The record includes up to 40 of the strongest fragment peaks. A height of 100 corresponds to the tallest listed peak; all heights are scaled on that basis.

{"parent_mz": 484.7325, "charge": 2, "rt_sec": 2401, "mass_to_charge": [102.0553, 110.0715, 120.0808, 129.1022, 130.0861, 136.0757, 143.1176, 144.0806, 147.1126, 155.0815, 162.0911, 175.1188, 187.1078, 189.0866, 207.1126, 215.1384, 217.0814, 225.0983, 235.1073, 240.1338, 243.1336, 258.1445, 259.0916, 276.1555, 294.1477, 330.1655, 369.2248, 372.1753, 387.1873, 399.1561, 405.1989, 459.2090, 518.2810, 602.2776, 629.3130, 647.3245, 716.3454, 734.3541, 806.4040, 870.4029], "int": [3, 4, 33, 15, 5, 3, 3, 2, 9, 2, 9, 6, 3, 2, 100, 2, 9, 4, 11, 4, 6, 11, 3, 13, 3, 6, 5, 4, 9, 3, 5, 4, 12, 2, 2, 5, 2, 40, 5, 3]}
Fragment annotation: y1 = 147.1126; y2 = 276.1555; y3 = 405.1989; y4 = 518.2810; y5 = 647.3245; y6 = 734.3541; b2 = 235.1073; y1-H2O = 129.1022; y1-NH3 = 130.0861; y2-H2O = 258.1445; y3-H2O = 387.1873; y5-H2O = 629.3130; y6-H2O = 716.3454; a2 = 207.1126; a3 = 294.1477; internal SE-CO = 189.0866; internal EL-CO = 215.1384; internal SE = 217.0814; internal EL = 243.1336; internal EE = 259.0916; internal SEL = 330.1655; internal ELE = 372.1753; internal SELE = 459.2090; immonium E = 102.0553; immonium F = 120.0808
Best hit: SFSELEEK 0.99
PTMs: none
Formula: C42H65N9O17
Explained intensity: 84%
Cleavages seen: 6 of 7
Protein: Serine/threonine-protein kinase ULK3 (ULK3, Q6PHR2)
Residues: 217-224
Taxon: Homo sapiens
Measured neutral mass: 967.450 Da

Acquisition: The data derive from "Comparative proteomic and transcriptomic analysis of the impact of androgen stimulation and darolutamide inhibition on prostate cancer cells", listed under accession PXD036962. Biological source: Homo sapiens. Experimental condition: strain: VCaP; material: prostate cancer cell line. Protein digestion was performed with trypsin. The spectra come from Q Exactive Plus, and fragmentation was by HCD.